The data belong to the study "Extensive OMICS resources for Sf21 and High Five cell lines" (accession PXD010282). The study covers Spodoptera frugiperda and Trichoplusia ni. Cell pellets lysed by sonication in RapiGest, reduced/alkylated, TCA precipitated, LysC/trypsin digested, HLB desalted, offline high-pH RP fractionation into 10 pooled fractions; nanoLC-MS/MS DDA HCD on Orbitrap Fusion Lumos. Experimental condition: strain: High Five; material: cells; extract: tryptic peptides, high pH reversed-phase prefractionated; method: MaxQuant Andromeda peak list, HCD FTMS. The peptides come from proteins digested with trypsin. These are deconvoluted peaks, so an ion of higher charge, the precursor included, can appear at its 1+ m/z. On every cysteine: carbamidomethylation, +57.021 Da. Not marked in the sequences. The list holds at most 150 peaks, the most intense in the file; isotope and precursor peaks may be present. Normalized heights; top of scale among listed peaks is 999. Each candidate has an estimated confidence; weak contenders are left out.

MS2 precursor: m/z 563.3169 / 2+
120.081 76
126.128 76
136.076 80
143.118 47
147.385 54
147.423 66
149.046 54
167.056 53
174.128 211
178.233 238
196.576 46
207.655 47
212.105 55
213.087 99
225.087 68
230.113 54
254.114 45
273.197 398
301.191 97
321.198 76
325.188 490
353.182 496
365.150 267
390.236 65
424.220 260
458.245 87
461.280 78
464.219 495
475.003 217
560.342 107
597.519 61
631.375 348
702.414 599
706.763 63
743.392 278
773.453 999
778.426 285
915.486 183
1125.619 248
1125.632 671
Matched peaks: y(4) 390.236, y(6) 560.342, y(7) 631.375, y(8) 702.414, y(9) 773.453, b(3) 254.114, b(4) 353.182, b(5) 424.220, y(3)-18 301.191, a(4) 325.188, parent 1125.632
Possible sequences:
1. [-17.0265]-QAAVAAAVAAATK 0.99
Modified residues: cyclisation to pyroglutamate on the N-terminus
Chemical formula: C49H84N14O16
Theoretical neutral mass: 1124.6190 Da
Precursor mass error: +0.2 ppm
Observed mass: 1124.619 Da